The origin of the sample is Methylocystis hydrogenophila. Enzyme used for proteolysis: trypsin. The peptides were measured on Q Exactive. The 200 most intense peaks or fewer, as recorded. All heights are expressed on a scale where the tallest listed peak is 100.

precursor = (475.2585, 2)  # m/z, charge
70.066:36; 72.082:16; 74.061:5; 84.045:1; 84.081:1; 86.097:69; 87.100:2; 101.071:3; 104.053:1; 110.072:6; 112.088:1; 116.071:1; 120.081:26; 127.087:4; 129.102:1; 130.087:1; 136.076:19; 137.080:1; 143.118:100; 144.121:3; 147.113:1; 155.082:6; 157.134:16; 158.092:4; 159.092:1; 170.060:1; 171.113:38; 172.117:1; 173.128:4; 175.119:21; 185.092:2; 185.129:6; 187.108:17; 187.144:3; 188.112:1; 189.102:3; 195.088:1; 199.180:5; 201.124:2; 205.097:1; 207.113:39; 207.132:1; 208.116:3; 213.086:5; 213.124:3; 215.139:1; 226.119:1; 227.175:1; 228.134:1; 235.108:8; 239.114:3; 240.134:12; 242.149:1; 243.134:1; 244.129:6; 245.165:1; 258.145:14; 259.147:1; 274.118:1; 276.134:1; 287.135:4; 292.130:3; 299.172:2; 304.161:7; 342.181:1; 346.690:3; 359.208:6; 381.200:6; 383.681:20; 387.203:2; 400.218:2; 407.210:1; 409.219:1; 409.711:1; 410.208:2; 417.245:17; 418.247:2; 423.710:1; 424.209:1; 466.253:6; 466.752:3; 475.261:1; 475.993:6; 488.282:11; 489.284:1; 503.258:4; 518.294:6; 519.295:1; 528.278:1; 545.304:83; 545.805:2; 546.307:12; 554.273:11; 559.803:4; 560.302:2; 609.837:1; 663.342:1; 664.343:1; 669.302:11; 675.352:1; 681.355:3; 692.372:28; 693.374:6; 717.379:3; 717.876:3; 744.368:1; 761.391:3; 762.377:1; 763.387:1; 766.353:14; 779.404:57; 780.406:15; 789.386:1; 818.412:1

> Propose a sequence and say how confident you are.
- GLSFGALER [high]

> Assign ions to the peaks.
175.119 y1
304.161 y2
417.245 y3
488.282 y4
545.304 y5
692.372 y6
346.690 y6++
779.404 y7
171.113 b2
258.145 b3
158.092 y1-NH3
287.135 y2-NH3
400.218 y3-NH3
528.278 y5-NH3
675.352 y6-NH3
761.391 y7-H2O
762.377 y7-NH3
381.200 y7-H2O++
240.134 b3-H2O
387.203 b4-H2O
143.118 a2
466.253 p-H2O++
475.261 p++
157.134 AL-CO internal
173.128 LS-CO internal
185.129 AL internal
201.124 LS internal
205.097 FG internal
207.113 SF-CO internal
215.139 LE-CO internal
235.108 SF internal
242.149 GAL internal
243.134 LE internal
274.118 SFG-H2O internal
276.134 FGA internal
292.130 SFG internal
84.045 Imm-E-H2O
86.097 Imm-L/I
112.088 Imm-R-NH3
120.081 Imm-F
87.100 Imm-L/I isotope
144.121 a2 isotope
172.117 b2 isotope
208.116 SF-CO internal isotope
259.147 b3 isotope
418.247 y3 isotope
466.752 p-H2O++ isotope
489.284 y4 isotope
546.307 y5 isotope
693.374 y6 isotope
763.387 y7-NH3 isotope
780.406 y7 isotope